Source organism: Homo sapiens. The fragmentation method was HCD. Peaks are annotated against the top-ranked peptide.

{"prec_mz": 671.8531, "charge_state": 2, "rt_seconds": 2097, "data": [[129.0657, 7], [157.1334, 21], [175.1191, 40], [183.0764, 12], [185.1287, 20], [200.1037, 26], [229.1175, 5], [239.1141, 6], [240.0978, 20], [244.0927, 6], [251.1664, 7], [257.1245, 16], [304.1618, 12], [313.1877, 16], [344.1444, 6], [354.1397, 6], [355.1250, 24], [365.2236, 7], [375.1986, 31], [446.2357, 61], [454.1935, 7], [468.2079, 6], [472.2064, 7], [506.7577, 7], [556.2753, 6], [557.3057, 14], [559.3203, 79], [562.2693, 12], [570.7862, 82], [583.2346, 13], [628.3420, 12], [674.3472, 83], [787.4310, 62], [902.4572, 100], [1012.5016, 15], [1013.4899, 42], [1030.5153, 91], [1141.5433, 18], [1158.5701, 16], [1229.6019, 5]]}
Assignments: 157.13 is a2; 175.12 is y1; 185.13 is b2; 200.10 is internal-AQ; 229.12 is internal-DL; 244.09 is internal-QD; 257.12 is internal-QQ; 304.16 is y2; 313.19 is b3; 344.14 is internal-DLD; 375.20 is y3; 446.24 is y4; 472.21 is internal-QDLD; 506.76 is y9-18^2+; 556.28 is b5; 559.32 is y5; 570.79 is y10-18^2+; 674.35 is y6; 787.43 is y7; 902.46 is y8; 1012.50 is y9-18; 1013.49 is y9-17; 1030.52 is y9; 1141.54 is y10-17; 1158.57 is y10; 1229.60 is y11
Candidates:
  LAQQDLDLAAER (confident, 99%)
PTMs: none | Molecular formula: C56H95N17O21 | Calculated mass: 1341.6888 Da | Bonds covered: 11 of 11 | Source protein: Transmembrane protein 266 (TMEM266, Q2M3C6) | Organism: Homo sapiens | Order not fixed by the main ion series: none